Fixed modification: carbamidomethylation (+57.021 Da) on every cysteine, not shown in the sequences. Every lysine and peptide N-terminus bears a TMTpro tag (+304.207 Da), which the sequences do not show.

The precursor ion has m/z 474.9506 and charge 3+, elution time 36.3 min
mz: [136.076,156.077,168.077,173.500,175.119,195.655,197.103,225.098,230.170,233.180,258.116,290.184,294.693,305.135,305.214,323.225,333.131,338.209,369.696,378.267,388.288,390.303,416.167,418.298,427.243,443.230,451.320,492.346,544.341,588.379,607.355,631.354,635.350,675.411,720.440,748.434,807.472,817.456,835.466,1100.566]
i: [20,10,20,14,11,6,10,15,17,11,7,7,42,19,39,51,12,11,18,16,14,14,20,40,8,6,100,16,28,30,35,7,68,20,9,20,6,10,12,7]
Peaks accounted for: [(197.103, "int SH-CO"), (225.098, "int SH"), (294.693, "y2++"), (305.214, "intact tag"), (338.209, "y3++"), (390.303, "a1"), (418.298, "b1"), (451.320, "y1"), (588.379, "y2"), (607.355, "a3"), (635.350, "b3"), (675.411, "y3"), (720.440, "a4"), (748.434, "b4"), (807.472, "a5"), (817.456, "b5-H2O"), (835.466, "b5")]
Match: LGCLSHK
Conf.: 0.98
PTMs: only the fixed ones | Elemental formula: C50[13C]14H109N13[15N]4O16S | Mass error: -0.7 ppm | Explained intensity: 58% | Bond coverage: 5 of 6 | Precursor neutral mass: 1421.830 Da | Residues the ladder does not order: G2-C3

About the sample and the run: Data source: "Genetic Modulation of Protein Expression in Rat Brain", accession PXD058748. The sample originates from Rattus norvegicus. Recorded for this sample: material: whole brain. The peptides result from digestion with trypsin. Recorded with HCD fragmentation (instrument: Orbitrap Fusion).